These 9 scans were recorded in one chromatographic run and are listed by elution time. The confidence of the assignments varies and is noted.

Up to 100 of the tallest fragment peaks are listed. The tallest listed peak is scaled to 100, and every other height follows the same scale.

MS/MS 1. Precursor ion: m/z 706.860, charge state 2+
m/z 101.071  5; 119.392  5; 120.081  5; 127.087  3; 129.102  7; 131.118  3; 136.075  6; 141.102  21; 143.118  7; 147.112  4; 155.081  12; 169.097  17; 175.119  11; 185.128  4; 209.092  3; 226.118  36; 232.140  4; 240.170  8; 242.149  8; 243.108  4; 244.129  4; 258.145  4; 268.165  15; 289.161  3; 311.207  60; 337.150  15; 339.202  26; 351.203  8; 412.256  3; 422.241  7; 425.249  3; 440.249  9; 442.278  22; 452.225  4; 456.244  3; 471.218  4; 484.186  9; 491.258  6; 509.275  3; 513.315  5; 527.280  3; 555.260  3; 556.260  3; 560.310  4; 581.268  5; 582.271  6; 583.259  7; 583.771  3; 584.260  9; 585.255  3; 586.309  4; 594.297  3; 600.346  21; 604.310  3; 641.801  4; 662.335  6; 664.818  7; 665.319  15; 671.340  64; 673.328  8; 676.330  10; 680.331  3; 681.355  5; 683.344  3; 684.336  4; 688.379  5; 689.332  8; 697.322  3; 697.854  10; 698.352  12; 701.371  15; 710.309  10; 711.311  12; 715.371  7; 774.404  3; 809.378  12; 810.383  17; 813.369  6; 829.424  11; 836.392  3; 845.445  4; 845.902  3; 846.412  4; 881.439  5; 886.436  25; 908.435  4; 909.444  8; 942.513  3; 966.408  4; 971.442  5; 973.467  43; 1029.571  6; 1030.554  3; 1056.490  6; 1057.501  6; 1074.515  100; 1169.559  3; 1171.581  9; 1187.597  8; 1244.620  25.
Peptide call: unidentified
Precursor neutral mass: 1411.705 Da

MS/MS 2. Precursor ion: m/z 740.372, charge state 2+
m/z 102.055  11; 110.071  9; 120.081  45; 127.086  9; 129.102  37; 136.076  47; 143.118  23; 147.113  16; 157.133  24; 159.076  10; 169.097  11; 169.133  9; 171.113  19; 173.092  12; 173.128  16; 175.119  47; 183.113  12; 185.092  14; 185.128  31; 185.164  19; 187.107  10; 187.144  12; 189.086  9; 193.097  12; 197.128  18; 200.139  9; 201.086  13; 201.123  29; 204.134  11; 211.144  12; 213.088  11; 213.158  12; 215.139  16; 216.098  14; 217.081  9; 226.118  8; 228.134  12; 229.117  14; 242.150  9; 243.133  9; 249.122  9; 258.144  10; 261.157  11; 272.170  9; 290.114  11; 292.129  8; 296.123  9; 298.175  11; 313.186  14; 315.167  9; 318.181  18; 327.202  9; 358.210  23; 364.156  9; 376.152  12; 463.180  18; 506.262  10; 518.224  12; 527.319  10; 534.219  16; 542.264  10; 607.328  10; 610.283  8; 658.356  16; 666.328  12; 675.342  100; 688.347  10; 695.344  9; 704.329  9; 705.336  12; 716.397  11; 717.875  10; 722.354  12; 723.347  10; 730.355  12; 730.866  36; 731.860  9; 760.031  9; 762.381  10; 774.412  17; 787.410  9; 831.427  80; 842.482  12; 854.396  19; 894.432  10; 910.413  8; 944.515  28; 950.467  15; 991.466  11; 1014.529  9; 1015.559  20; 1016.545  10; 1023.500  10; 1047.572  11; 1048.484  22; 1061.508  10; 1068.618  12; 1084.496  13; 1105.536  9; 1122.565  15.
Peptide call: ETYAALGVPTGSASR
Confidence: 90%
Mods: none; Bonds covered: 6 of 14; Precursor neutral mass: 1478.729 Da; Residues whose order the peaks leave open: E1-A4, P9-S14
Fragment annotation:
102.055,a1
136.076,Y immonium
175.119,y1
213.088,b2-H2O
216.098,int GSA
242.150,int ALG
298.175,int VPT
313.186,int AALG
376.152,b3-H2O
518.224,b5-H2O
675.342,y7
731.860,precursor-NH3^2
774.412,y8
831.427,y9
944.515,y10
1015.559,y11

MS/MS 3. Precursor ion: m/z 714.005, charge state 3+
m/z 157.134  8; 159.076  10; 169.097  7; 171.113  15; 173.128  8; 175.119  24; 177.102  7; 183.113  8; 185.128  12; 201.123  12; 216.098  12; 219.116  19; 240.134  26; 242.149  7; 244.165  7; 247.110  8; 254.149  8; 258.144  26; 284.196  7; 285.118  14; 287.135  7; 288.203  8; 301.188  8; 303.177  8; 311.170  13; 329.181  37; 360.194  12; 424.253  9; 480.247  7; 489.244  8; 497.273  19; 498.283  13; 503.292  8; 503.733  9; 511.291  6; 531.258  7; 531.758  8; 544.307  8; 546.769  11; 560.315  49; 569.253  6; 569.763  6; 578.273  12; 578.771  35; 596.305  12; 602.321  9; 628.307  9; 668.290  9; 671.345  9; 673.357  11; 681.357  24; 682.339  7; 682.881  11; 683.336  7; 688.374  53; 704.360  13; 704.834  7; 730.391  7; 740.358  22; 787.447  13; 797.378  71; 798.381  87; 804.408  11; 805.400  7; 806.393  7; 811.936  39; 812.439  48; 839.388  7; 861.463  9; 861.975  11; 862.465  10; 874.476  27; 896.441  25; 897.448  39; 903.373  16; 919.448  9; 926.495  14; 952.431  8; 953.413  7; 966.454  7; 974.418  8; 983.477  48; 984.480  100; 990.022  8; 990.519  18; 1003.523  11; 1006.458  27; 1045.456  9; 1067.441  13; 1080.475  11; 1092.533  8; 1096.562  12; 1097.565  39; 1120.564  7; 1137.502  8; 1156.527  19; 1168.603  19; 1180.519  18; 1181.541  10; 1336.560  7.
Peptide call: SASRFPSASDMESVQGSIQR
Confidence: 99%
Mods: none; Bonds covered: 11 of 19; Precursor neutral mass: 2138.993 Da; Residues whose order the peaks leave open: S1-A2, S3-A8, S9-D10, S17-I18
Fragment annotation:
159.076,b2
175.119,y1
303.177,y2
503.292,y4
503.733,b10^2
560.315,y5
569.253,b11^2
668.290,b13-H2O^2
671.345,y6-NH3
688.374,y6
787.447,y7
804.408,b8
874.476,y8
1003.523,y9
1006.458,b10
1137.502,b11
1336.560,b13-NH3

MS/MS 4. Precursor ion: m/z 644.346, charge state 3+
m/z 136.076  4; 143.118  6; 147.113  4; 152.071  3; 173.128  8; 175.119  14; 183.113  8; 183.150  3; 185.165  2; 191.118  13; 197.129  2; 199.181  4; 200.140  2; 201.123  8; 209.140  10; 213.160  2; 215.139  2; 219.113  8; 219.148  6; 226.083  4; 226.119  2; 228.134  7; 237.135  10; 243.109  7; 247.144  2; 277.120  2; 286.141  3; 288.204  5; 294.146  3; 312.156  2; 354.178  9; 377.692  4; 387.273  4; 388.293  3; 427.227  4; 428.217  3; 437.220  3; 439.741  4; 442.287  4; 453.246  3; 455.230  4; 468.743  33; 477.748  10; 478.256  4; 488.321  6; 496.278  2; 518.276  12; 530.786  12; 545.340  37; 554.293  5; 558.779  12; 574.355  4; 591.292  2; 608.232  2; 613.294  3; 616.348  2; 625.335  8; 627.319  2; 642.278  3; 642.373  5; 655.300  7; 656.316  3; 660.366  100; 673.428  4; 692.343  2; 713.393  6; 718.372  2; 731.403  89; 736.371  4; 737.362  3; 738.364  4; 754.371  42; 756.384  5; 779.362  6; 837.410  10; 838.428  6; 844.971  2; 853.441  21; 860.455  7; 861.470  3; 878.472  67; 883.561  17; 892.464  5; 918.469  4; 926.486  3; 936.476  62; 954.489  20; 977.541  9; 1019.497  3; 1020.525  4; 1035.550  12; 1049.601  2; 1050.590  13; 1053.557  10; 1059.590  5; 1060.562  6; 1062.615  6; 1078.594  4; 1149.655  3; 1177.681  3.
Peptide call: VPQQTAEVTVFAN[+0.9840]GTVIR
Confidence: 98%
Mods: deamidation on N13; Bonds covered: 15 of 17; Precursor neutral mass: 1930.016 Da; Residues whose order the peaks leave open: V1-P2
Fragment annotation:
173.128,int VT-CO
175.119,y1
183.113,int VT-H2O
185.165,int VI-CO
191.118,int FA-CO
197.129,b2
201.123,int VT
213.160,int VI
219.113,int FA
219.148,int VF-CO
226.119,int PQ
247.144,int VF
288.204,y2
354.178,int PQQ
387.273,y3
439.741,y8^2
453.246,b4
488.321,y4
545.340,y5
554.293,b5
625.335,b6
655.300,int PQQTAE
660.366,y6
713.393,y7-H2O
731.403,y7
754.371,b7
853.441,b8
860.455,y8-H2O
878.472,y8
936.476,b9-H2O
954.489,b9
977.541,y9
1035.550,b10-H2O
1053.557,b10
1078.594,y10

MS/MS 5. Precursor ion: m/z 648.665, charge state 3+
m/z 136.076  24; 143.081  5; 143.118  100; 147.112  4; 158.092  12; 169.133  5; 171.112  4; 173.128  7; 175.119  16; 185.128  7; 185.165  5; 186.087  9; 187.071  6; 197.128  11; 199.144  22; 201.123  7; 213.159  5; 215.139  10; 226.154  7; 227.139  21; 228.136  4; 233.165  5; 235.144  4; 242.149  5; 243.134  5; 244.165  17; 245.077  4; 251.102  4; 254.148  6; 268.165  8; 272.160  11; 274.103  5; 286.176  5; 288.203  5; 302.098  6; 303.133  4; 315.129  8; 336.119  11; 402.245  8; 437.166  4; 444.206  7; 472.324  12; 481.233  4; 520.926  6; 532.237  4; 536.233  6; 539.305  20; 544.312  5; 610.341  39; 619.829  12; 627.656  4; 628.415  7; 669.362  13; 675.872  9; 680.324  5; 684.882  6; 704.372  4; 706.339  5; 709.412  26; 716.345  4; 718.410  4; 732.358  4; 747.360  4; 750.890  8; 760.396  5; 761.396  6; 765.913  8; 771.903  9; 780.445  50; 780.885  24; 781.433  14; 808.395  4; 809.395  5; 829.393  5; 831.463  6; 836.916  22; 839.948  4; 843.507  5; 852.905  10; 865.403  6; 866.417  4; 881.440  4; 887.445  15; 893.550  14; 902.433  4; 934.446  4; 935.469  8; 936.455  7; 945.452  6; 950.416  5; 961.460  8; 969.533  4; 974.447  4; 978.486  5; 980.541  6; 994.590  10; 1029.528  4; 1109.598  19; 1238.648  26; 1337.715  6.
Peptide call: [+57.0215]-LTGDYVEDTIAVAHNLR
Confidence: 85%
Mods: carbamidomethylation on the N-terminus; Bonds covered: 15 of 16; Precursor neutral mass: 1942.973 Da; Residues whose order the peaks leave open: T9-I10
Fragment annotation:
136.076,Y immonium
143.118,a1
158.092,y1-NH3
171.112,b1
175.119,y1
185.128,int IA
197.128,int TI-H2O
215.139,int TI
228.136,int NL
242.149,int AVA
244.165,a2
245.077,int ED
254.148,b2-H2O
268.165,int TIA-H2O
272.160,b2
274.103,int TGD
286.176,int TIA
288.203,y2
336.119,int GDY
402.245,y3
437.166,int TGDY
444.206,b4
539.305,y4
610.341,y5
619.829,y11^2
669.362,y12^2
706.339,b6
709.412,y6
750.890,y13^2
780.445,y7
808.395,y14^2
836.916,y15^2
887.445,y16^2
950.416,b8
994.590,y9
1109.598,y10
1238.648,y11
1337.715,y12

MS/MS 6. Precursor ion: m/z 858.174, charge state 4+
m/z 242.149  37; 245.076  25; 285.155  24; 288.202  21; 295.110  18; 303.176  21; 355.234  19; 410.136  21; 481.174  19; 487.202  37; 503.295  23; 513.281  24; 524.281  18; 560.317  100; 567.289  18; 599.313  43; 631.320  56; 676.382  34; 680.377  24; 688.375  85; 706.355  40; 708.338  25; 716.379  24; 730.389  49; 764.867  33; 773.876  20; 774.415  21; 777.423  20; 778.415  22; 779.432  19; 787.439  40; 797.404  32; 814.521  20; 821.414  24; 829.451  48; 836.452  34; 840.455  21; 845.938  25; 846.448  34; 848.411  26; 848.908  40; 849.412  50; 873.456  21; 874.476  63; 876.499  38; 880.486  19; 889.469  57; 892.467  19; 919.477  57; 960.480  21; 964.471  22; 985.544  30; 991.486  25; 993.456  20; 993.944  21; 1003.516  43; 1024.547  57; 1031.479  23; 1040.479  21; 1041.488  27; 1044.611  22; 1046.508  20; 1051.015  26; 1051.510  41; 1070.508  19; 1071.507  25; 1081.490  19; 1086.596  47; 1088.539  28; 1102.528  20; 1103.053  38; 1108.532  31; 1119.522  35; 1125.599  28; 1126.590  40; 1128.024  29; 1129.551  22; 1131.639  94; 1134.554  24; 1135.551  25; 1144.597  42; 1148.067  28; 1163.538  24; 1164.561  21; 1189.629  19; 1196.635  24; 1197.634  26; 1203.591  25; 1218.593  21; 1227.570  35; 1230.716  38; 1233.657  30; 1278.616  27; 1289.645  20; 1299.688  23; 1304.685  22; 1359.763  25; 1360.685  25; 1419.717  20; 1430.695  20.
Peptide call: M[+15.9949]KSVITTVVGAADSASRFPSASDMESVQGSIQR via the M+1 peak
Confidence: 99%
Mods: oxidation on M1; Bonds covered: 16 of 32; Precursor neutral mass: 3428.667 Da (M+1 peak); Residues whose order the peaks leave open: M1-T7, G10-A11, S14-A15, S16-R17, P19-D23, S30-I31, Q32-R33
Fragment annotation:
285.155,int VQG
303.176,y2
503.295,y4
560.317,y5
688.375,y6
777.423,b7
787.439,y7
845.938,b17^2
874.476,y8
919.477,b18^2
991.486,y18^2
1003.516,y9
1070.508,y20^2
1086.596,b11-NH3
1119.522,y21-NH3^2
1128.024,y21^2
1134.554,y10
1135.551,y10+i
1148.067,b23^2
1163.538,y22^2
1227.570,y24^2

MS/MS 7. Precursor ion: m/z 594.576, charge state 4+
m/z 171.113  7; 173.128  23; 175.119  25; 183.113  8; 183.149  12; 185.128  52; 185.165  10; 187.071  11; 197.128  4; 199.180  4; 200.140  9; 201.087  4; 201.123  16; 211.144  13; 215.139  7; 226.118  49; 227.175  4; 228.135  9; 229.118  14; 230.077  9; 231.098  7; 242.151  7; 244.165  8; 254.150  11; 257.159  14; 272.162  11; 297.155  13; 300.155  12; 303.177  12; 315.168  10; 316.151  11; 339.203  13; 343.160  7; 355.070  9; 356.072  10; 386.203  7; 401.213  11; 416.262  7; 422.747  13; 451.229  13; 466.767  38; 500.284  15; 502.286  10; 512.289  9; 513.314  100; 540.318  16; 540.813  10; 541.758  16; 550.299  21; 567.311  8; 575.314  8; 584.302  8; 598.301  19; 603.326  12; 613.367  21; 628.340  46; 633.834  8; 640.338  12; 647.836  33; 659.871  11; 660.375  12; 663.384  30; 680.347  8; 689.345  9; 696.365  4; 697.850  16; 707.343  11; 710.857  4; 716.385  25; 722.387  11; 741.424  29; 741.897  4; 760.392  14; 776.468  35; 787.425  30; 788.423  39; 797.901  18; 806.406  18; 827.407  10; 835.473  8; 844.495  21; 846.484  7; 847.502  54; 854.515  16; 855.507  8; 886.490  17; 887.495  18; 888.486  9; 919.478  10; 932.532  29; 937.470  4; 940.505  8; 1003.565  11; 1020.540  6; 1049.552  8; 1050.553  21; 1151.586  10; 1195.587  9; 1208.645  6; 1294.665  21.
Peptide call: VHKETSGLDDLVPQLIDPIAGR via the M+2 peak
Confidence: 99%
Mods: none; Bonds covered: 12 of 21; Precursor neutral mass: 2374.275 Da (M+2 peak); Residues whose order the peaks leave open: V1-E4, T5-D10, A20-G21
Fragment annotation:
175.119,y1
242.151,int IAG
257.159,y5^2
303.177,y3
339.203,int PQL
416.262,y4
513.314,y5
540.318,y10^2
541.758,b10^2
567.311,int PQLID
598.301,b11^2
628.340,y6
647.836,b12^2
696.365,b13^2
741.424,y7
760.392,b14^2
854.515,y8
940.505,y18^2
1195.587,b11
1294.665,b12

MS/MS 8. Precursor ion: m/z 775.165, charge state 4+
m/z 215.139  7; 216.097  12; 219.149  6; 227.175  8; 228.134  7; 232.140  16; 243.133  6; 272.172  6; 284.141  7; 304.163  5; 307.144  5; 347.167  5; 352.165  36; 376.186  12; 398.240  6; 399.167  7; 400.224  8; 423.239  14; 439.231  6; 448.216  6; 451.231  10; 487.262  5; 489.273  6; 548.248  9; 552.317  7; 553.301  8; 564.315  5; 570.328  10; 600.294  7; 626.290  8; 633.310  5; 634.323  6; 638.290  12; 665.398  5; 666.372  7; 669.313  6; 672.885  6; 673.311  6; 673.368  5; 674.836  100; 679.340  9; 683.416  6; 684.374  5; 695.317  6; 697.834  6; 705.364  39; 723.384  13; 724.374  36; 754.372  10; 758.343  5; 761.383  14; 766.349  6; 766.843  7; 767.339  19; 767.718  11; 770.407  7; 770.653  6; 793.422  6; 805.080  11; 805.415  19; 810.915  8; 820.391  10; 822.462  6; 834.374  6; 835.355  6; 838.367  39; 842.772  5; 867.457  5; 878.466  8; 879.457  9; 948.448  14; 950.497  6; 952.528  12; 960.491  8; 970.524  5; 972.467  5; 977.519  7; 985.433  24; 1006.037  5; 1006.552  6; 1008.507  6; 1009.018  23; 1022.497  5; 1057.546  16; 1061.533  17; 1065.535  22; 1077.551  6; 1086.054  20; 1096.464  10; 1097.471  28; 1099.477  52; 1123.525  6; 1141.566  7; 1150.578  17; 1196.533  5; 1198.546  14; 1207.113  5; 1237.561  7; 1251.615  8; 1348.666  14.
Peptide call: IGLNTALLEGPPGELLIEKDKVM[+15.9949]AEASDR via the M+2 peak
Confidence: 99%
Mods: oxidation on M23; Bonds covered: 15 of 28; Precursor neutral mass: 3096.631 Da (M+2 peak); Residues whose order the peaks leave open: I1-N4, T5-A6, G13-E14, K19-D20, K21-E25, A26-R29
Fragment annotation:
216.097,y4-NH3^2
398.240,b4
448.216,y4
552.317,b6-H2O
553.301,b6-NH3
570.328,b6
633.310,y11^2
665.398,b7-H2O
683.416,b7
697.834,y12^2
705.364,y19^3
724.374,y20^3
754.372,y13^2
770.407,precursor-NH3^4
770.653,precursor-NH3^4+i
805.080,y22^3
805.415,y22^3+i
810.915,y14^2
842.772,y23^3
867.457,y15^2
960.491,y17^2
1009.018,y18^2
1022.497,y9
1057.546,y19^2
1077.551,y20-NH3^2
1086.054,y20^2
1141.566,y21-H2O^2
1150.578,y21^2
1207.113,y22^2

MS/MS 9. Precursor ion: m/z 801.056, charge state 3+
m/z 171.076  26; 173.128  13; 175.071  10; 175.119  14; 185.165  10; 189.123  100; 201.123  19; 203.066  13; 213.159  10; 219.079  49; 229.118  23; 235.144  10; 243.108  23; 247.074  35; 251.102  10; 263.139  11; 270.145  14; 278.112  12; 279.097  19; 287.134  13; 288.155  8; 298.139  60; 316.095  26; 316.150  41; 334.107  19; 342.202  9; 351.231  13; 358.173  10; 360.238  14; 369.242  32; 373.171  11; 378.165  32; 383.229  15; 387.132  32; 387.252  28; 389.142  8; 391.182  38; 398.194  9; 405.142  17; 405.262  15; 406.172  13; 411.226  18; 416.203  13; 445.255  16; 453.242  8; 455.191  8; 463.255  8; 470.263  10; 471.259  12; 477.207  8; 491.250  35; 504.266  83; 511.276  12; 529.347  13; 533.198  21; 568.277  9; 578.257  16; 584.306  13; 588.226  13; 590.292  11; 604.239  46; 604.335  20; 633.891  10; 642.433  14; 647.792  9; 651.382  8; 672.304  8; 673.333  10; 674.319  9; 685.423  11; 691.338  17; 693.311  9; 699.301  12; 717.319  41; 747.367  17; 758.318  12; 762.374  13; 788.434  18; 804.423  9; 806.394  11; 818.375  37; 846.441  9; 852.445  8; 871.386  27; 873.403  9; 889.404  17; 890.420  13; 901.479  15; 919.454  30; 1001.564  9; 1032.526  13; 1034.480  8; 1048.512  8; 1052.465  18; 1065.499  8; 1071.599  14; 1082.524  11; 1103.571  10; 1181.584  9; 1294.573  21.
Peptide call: DMSAQALTAYNQLLDYVIN[+0.9840]SLG
Confidence: 90%
Mods: deamidation on N19; Bonds covered: 13 of 21; Precursor neutral mass: 2400.146 Da; Residues whose order the peaks leave open: D1-M2, N11-Q12, L13-V17, N19-S20, L21-G22
Fragment annotation:
189.123,y2
219.079,a2
247.074,b2
287.134,int SAQ
298.139,int IN[+0.9840]S-H2O
316.095,b3-H2O
316.150,int IN[+0.9840]S
334.107,b3
342.202,int LLD
358.173,int SAQA
373.171,y4-H2O
378.165,int DYV
387.132,b4-H2O
391.182,y4
405.142,b4
406.172,int YNQ
470.263,int QLLD
477.207,int AYNQ
491.250,int LDYV
504.266,y5
533.198,b5
604.239,b6
717.319,b7
818.375,b8
871.386,b9-H2O
889.404,b9
1052.465,b10
1294.573,b12

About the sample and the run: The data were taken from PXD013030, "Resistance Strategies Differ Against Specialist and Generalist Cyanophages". Recorded for this sample: organism: Synechococcus; treatment: cyanophage infection. Protease for the digest: trypsin. Tandem mass spectra were obtained on Q Exactive by means of HCD fragmentation.